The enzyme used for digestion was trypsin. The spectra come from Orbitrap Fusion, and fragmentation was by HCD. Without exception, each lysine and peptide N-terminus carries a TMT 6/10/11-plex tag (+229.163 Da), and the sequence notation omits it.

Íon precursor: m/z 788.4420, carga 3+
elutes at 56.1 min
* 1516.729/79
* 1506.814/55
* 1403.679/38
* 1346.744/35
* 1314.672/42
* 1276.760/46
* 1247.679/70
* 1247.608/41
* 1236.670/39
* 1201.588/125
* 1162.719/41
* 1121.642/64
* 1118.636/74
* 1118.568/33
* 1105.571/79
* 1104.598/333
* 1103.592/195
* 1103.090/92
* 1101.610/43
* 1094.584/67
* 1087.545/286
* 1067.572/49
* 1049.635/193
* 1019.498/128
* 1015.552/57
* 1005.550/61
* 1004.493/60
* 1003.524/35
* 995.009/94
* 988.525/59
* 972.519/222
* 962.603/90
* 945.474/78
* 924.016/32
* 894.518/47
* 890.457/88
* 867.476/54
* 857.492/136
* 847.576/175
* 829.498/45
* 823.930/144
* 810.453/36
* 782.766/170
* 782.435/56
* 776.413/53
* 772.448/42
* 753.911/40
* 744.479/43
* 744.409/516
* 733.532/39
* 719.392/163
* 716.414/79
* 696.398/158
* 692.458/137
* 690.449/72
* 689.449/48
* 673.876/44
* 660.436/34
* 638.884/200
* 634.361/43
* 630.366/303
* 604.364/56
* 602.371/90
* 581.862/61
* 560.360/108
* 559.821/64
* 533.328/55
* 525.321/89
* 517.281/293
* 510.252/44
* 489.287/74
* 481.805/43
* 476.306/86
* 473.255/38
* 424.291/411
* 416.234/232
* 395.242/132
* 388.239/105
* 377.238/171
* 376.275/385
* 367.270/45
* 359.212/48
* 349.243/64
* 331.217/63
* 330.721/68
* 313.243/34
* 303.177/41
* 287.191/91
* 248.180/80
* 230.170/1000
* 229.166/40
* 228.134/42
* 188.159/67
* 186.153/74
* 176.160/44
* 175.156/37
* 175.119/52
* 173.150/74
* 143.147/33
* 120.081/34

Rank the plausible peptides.
GETLNIDDNLSDNKK
Confidence in the match: confident, 99%

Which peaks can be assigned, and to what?
ion	m/z
LN internal	228.134
cleaved tag	230.170
b1	287.191
y2^2+	367.270
y1	376.275
a2	388.239
b2	416.234
y3^2+	424.291
y4^2+	481.805
a3	489.287
b3	517.281
y5^2+	525.321
y6^2+	581.862
a4	602.371
b4	630.366
y7^2+	638.884
y8^2+	696.398
a5	716.414
y2	733.532
b5	744.409
y9^2+	753.911
p-18^3+	782.435
p-17^3+	782.766
y10^2+	810.453
a6	829.498
y3	847.576
b6	857.492
y11^2+	867.476
y12^2+	924.016
y4	962.603
b7	972.519
y5	1049.635
b8	1087.545
y6	1162.719
b9	1201.588
y7	1276.760
b10	1314.672
y9	1506.814
b12	1516.729
Looks chimeric with: FVGADGNEVELTDEQRK, charge 3, m/z 789.08; its peaks: b2 476.306, b3 533.328, b4 604.364, y3 660.436, b5 719.392, b6 776.413, b7 890.457, y6 1005.550, b8 1019.498, b9 1118.568, y7 1118.636, b10 1247.608, y8 1247.679, y9 1346.744